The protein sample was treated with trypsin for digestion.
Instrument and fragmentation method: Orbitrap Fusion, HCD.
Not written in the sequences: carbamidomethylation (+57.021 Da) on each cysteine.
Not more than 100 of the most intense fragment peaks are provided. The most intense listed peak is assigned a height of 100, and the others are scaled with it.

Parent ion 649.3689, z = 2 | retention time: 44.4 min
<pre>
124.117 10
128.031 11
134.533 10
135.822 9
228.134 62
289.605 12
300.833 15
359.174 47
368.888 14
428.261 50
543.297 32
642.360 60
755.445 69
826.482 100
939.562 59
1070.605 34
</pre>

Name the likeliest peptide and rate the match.
INMLAIVDGVPR
P(correct): 99%
Close rivals: none

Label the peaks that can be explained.
428.261 is y4, 642.360 is y6, 826.482 is y8, 939.562 is y9, 1070.605 is y10, 228.134 is b2, 359.174 is b3, 543.297 is b5, 755.445 is b7

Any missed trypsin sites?
None.

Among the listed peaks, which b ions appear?
b2, b3, b5 and b7.